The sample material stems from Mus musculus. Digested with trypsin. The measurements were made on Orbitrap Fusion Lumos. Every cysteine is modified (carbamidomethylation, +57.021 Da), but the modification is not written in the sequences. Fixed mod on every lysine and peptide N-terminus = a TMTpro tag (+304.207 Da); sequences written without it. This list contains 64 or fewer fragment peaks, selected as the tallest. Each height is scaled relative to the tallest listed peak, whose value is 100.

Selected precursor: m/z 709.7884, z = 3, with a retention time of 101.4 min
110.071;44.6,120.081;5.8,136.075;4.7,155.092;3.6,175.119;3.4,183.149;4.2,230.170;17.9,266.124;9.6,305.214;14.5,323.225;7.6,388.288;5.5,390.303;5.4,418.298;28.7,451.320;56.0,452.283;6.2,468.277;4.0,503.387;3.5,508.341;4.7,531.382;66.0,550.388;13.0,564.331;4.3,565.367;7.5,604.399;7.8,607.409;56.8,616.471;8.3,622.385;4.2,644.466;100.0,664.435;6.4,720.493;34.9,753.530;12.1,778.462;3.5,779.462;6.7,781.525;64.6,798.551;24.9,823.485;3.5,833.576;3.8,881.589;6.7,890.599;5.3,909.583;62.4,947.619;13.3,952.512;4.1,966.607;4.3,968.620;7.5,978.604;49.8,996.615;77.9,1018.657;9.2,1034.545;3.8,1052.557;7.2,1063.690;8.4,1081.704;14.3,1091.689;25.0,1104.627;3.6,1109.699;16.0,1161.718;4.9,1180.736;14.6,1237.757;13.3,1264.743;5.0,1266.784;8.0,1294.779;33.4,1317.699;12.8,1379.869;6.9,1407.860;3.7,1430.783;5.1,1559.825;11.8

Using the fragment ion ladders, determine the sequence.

Neutral precursor mass: 2126.343 Da, from m/z 709.7884 at charge 3+.

With water plus a proton (19.018) as the starting point, the y ladder from the C-terminus reads:
y1 451.320: +432.302 = K(+304.21)
y2 550.388: +99.068 = V
y3 607.409: +57.021 = G
y4 720.493: +113.084 = L/I
y5 833.576: +113.083 = L/I
y6 890.599: +57.023 = G
y7 947.619: +57.020 = G
y8 1018.657: +71.038 = A
From the last y ion to the intact peptide (MH+): 1108.69 = a gap (residues unknown)

b series read N-terminus first; origin at a proton (1.007):
b1 418.298: +417.291 = L/I with the terminal +304.21
b2 531.382: +113.084 = L/I
b3 644.466: +113.084 = L/I
b4 781.525: +137.059 = H
b5 909.583: +128.058 = Q
b6 996.615: +87.032 = S
b7 1109.699: +113.084 = L/I
b8 1180.736: +71.037 = A
b9 1237.757: +57.021 = G
b10 1294.779: +57.022 = G
b11 1407.860: +113.081 = L/I

The match is the peptide LLIHQSLAGGIIGVK. Its calculated mass is 2126.344 Da. The ladders do not distinguish L from I.

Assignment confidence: confident
Assignments: b3 (644.466); b6 (996.615); b2 (531.382); b4 (781.525); b5 (909.583); y3 (607.409); y1 (451.320); b6-H2O (978.604); H immonium (110.071); y4 (720.493); b10 (1294.779); b1 (418.298); b7-H2O (1091.689); b7 (1109.699); b8 (1180.736); whole tag (305.214); a7 (1081.704); y7 (947.619); b9 (1237.757); y2 (550.388); a4 (753.530); HQ internal (266.124); y8 (1018.657); a3 (616.471); a10 (1266.784); a6 (968.620); a11 (1379.869); a5 (881.589); a1 (390.303); y6 (890.599); y5 (833.576); b11 (1407.860); a2 (503.387)